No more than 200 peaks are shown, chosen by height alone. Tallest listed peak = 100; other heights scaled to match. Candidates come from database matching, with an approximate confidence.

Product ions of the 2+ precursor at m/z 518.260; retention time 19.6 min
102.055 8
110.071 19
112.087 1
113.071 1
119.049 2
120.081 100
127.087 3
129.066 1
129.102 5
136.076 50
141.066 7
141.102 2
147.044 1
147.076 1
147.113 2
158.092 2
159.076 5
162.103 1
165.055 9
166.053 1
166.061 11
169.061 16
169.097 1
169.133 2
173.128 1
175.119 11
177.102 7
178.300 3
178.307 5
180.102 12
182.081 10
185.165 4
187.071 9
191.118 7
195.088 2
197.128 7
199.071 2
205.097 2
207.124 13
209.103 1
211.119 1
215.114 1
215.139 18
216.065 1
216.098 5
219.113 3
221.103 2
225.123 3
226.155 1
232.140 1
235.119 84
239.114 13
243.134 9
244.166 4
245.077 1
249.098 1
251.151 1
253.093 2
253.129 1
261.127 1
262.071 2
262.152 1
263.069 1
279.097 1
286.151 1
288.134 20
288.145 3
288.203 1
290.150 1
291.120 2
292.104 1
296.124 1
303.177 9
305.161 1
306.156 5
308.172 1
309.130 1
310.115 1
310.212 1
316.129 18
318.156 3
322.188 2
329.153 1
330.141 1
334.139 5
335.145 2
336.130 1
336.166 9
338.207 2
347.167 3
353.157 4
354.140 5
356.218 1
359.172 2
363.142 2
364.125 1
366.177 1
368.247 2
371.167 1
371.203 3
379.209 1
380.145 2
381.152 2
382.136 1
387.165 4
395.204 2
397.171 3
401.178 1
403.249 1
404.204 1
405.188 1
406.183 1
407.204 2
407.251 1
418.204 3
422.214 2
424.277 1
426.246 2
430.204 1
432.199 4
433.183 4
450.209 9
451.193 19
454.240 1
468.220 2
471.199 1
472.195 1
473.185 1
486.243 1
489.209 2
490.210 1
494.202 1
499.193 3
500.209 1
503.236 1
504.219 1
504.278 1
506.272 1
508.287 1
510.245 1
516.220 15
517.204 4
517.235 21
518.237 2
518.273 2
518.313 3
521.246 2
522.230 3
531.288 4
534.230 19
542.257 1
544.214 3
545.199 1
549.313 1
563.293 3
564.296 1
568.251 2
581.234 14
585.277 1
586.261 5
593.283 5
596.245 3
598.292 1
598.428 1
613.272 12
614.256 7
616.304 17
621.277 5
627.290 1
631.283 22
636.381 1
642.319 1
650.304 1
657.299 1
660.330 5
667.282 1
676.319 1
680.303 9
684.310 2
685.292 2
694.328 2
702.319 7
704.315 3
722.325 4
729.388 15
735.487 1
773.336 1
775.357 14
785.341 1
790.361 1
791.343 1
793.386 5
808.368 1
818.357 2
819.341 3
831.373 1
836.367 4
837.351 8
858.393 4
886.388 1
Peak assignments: 102.06: a1, 112.09: imm. R-NH3, 158.09: y1-NH3, 175.12: y1, 215.14: a2, 225.12: b2-H2O, 243.13: b2, 291.12: y5++, 329.15: y3-H2O, 330.14: y3-NH3, 338.21: b3-H2O, 347.17: y3, 356.22: b3, 430.20: y4-CH4SO, 494.20: y4, 517.24: y5-CH4SO, 518.24: y5-CH4SO isotope, 581.23: y5, 616.30: y6-CH4SO, 680.30: y6, 729.39: y7-CH4SO, 793.39: y7
Interpretation: ELLVSM[+15.9949]GDR
P(correct): 0.90
Formula: C42H74N12O16S | Order taken from the database: E1-L2, G7-D8

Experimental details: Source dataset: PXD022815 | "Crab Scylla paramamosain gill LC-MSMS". Sample: Scylla paramamosain. Cleavage enzyme: trypsin. Fragment spectra were generated by HCD and measured on Orbitrap Fusion Lumos.